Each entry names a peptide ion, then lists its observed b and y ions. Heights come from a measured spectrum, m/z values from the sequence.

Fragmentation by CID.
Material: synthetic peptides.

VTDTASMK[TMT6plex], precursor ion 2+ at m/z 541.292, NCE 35
[
201.123 | 110 [b2]
316.150 | 70 [b3]
333.196 | 40 [y4²⁺]
376.276 | 909 [y1]
383.720 | 60 [y5²⁺]
417.198 | 230 [b4]
441.234 | 220 [y6²⁺]
488.235 | 819 [b5]
491.757 | 260 [y7²⁺]
507.316 | 559 [y2]
575.267 | 130 [b6]
594.348 | 999 [y3]
665.385 | 190 [y4]
706.308 | 300 [b7]
766.433 | 140 [y5]
881.460 | 699 [y6]
]

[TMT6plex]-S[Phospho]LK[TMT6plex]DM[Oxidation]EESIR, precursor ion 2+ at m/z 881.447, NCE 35
[
288.203 | 40 [y2]
317.164 | 10 [y5²⁺]
375.235 | 120 [y3]
390.681 | 30 [y6²⁺]
397.169 | 40 [b1]
504.278 | 240 [y4]
565.290 | 70 [b5²⁺]
626.824 | 70 [y8²⁺]
629.811 | 60 [b6²⁺]
633.320 | 70 [y5]
683.366 | 140 [y9²⁺]
694.333 | 350 [b7²⁺]
737.849 | 170 [b8²⁺]
780.356 | 999 [y6]
794.391 | 160 [b9²⁺]
867.510 | 120 [b3]
895.383 | 160 [y7]
982.537 | 490 [b4]
1129.573 | 30 [b5]
1252.641 | 70 [y8]
1258.615 | 110 [b6]
1365.724 | 70 [y9]
1387.658 | 70 [b7]
1474.690 | 50 [b8]
]

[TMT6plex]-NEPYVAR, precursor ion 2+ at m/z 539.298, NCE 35
[
175.119 | 200 [y1]
246.156 | 30 [y2]
303.174 | 20 [y5²⁺]
344.213 | 160 [b1]
345.224 | 50 [y3]
367.695 | 20 [y6²⁺]
473.256 | 899 [b2]
508.288 | 120 [y4]
570.308 | 90 [b3]
605.341 | 999 [y5]
733.372 | 460 [b4]
734.383 | 260 [y6]
832.440 | 470 [b5]
903.477 | 480 [b6]
]

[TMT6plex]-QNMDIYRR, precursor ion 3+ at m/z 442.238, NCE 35
[
175.119 | 80 [y1]
247.645 | 30 [y3²⁺]
304.187 | 999 [y4²⁺]
331.220 | 20 [y2]
358.229 | 30 [b1]
361.701 | 40 [y5²⁺]
427.221 | 30 [y6²⁺]
472.272 | 140 [b2]
484.243 | 20 [y7²⁺]
494.283 | 60 [y3]
575.797 | 200 [b7²⁺]
603.312 | 30 [b3]
607.367 | 20 [y4]
718.339 | 519 [b4]
722.394 | 10 [y5]
831.423 | 20 [b5]
]

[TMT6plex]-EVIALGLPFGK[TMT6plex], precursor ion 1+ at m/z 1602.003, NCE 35
[
458.281 | 90 [b2]
571.365 | 230 [b3]
580.366 | 30 [y3]
642.402 | 300 [b4]
677.418 | 999 [y4]
755.486 | 270 [b5]
790.502 | 80 [y5]
812.508 | 519 [b6]
847.524 | 340 [y6]
925.592 | 549 [b7]
960.608 | 180 [y7]
1022.645 | 20 [b8]
1031.645 | 180 [y8]
1144.729 | 70 [y9]
1169.713 | 40 [b9]
1226.735 | 30 [b10]
1243.798 | 80 [y10]
]

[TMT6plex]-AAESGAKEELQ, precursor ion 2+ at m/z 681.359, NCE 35
[
260.160 | 50 [y2]
301.207 | 40 [b1]
359.193 | 30 [y6²⁺]
372.244 | 90 [b2]
387.703 | 20 [y7²⁺]
422.740 | 40 [b7²⁺]
431.219 | 10 [y8²⁺]
487.261 | 140 [b8²⁺]
495.741 | 20 [y9²⁺]
501.287 | 270 [b3]
518.246 | 40 [y4]
531.259 | 10 [y10²⁺]
551.783 | 390 [b9²⁺]
588.319 | 160 [b4]
608.325 | 999 [b10²⁺]
645.341 | 160 [b5]
646.341 | 120 [y5]
716.378 | 659 [b6]
717.378 | 280 [y6]
774.399 | 20 [y7]
844.473 | 220 [b7]
861.431 | 60 [y8]
973.515 | 100 [b8]
990.474 | 10 [y9]
1061.511 | 20 [y10]
1102.558 | 90 [b9]
1215.642 | 50 [b10]
]

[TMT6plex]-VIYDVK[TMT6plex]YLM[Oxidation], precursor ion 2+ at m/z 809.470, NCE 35
[
329.239 | 125 [b1]
442.323 | 125 [b2]
588.873 | 187 [b6²⁺]
670.405 | 437 [b7²⁺]
720.413 | 437 [b4]
726.947 | 999 [b8²⁺]
898.527 | 187 [y5]
1176.617 | 125 [y7]
1289.701 | 125 [y8]
]

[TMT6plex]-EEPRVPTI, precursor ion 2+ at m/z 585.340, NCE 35
[
233.150 | 20 [y2]
330.202 | 90 [y3]
359.213 | 150 [b1]
371.208 | 300 [b4²⁺]
420.742 | 80 [b5²⁺]
429.271 | 40 [y4]
469.269 | 30 [b6²⁺]
488.255 | 869 [b2]
519.793 | 90 [b7²⁺]
682.425 | 999 [y6]
741.409 | 30 [b4]
811.467 | 70 [y7]
840.478 | 20 [b5]
]

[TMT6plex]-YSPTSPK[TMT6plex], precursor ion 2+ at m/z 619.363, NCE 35
[
331.208 | 10 [y4²⁺]
376.276 | 150 [y1]
393.234 | 539 [b1]
423.250 | 20 [y6²⁺]
473.328 | 729 [y2]
480.266 | 739 [b2]
560.361 | 210 [y3]
577.318 | 60 [b3]
661.408 | 120 [y4]
678.366 | 120 [b4]
758.461 | 999 [y5]
765.398 | 290 [b5]
845.493 | 719 [y6]
862.451 | 20 [b6]
]

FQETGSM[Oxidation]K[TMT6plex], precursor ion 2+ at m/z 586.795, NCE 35
[
276.134 | 999 [b2]
334.186 | 30 [y4²⁺]
376.276 | 739 [y1]
384.710 | 50 [y5²⁺]
405.177 | 559 [b3]
449.231 | 360 [y6²⁺]
506.225 | 280 [b4]
513.260 | 40 [y7²⁺]
523.311 | 430 [y2]
563.246 | 200 [b5]
610.343 | 260 [y3]
650.278 | 120 [b6]
667.365 | 559 [y4]
768.412 | 729 [y5]
797.313 | 30 [b7]
897.455 | 659 [y6]
]

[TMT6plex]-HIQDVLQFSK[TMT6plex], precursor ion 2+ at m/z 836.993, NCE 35
[
367.229 | 304 [b1]
376.276 | 304 [y1]
463.308 | 239 [y2]
480.313 | 239 [b2]
608.372 | 174 [b3]
610.376 | 348 [y3]
723.399 | 999 [b4]
738.435 | 261 [y4]
822.467 | 326 [b5]
851.519 | 304 [y5]
935.551 | 217 [b6]
950.587 | 739 [y6]
1063.610 | 217 [b7]
1065.614 | 261 [y7]
1193.673 | 413 [y8]
1210.678 | 109 [b8]
1297.710 | 43 [b9]
1306.757 | 326 [y9]
]

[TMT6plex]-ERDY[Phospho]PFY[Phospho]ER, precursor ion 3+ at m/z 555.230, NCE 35
[
175.119 | 100 [y1]
258.161 | 120 [b2²⁺]
304.162 | 40 [y2]
315.674 | 979 [b3²⁺]
359.213 | 80 [b1]
396.160 | 190 [y5²⁺]
437.189 | 999 [b4²⁺]
485.715 | 60 [b5²⁺]
515.314 | 180 [b2]
517.675 | 20 [y6²⁺]
547.191 | 250 [y3]
559.250 | 80 [b6²⁺]
630.341 | 60 [b3]
653.239 | 50 [y8²⁺]
680.764 | 320 [b7²⁺]
694.260 | 90 [y4]
745.286 | 549 [b8²⁺]
791.312 | 699 [y5]
873.371 | 100 [b4]
1034.342 | 100 [y6]
1149.369 | 20 [y7]
]

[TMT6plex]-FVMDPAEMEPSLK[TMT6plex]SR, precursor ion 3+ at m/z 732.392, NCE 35
[
366.750 | 10 [y4²⁺]
377.239 | 120 [b1]
410.266 | 50 [y5²⁺]
458.793 | 759 [y6²⁺]
476.307 | 120 [b2]
523.314 | 40 [y7²⁺]
588.834 | 370 [y8²⁺]
607.348 | 110 [b3]
619.409 | 50 [y3]
653.355 | 110 [y9²⁺]
722.374 | 999 [b4]
737.400 | 919 [y11²⁺]
794.914 | 50 [y12²⁺]
819.525 | 70 [y5]
860.434 | 90 [y13²⁺]
890.464 | 90 [b6]
909.968 | 110 [y14²⁺]
916.578 | 579 [y6]
967.512 | 40 [b13²⁺]
1011.028 | 70 [b14²⁺]
1019.507 | 679 [b7]
1045.620 | 90 [y7]
1150.547 | 40 [b8]
1176.661 | 70 [y8]
1279.590 | 110 [b9]
1305.703 | 50 [y9]
1376.740 | 10 [y10]
1473.793 | 30 [y11]
]